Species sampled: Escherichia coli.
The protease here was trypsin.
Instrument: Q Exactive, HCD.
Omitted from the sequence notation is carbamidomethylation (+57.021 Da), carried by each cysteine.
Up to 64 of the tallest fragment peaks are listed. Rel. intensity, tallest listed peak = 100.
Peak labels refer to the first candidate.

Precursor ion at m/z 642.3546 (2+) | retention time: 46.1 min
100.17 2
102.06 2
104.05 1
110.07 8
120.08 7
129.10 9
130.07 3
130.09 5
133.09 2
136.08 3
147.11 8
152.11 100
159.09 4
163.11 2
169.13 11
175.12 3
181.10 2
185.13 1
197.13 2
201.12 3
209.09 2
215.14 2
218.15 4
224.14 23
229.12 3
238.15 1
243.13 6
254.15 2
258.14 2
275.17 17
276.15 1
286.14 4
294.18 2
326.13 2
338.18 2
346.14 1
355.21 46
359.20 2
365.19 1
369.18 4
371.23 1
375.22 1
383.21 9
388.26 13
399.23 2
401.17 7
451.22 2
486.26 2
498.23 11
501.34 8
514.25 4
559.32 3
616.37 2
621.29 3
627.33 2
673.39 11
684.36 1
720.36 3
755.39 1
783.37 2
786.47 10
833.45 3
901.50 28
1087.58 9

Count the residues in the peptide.
The peptide is 11 residues long.

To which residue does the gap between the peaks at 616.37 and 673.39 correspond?
With a residue mass of 57.02, glycine (G) matches the gap of 57.02.

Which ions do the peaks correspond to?
147.11: y1
218.15: y2
275.17: y3
388.26: y4
501.34: y5
616.37: y6
673.39: y7
786.47: y8
901.50: y9
1087.58: y10
383.21: b2
498.23: b3
783.37: b6
129.10: y1-H2O
130.09: y1-NH3
201.12: y2-NH3
258.14: y3-NH3
371.23: y4-NH3
365.19: b2-H2O
169.13: a1
355.21: a2
229.12: DL internal
286.14: DLG internal
399.23: LGDI internal
401.17: DLGD internal
159.09: immonium W

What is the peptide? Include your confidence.
#1 K[+68.0262]WDLGDILGAK, probability 99%

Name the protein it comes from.
Lysine--tRNA ligase (lysS, Q8XD57), residues 115 to 125.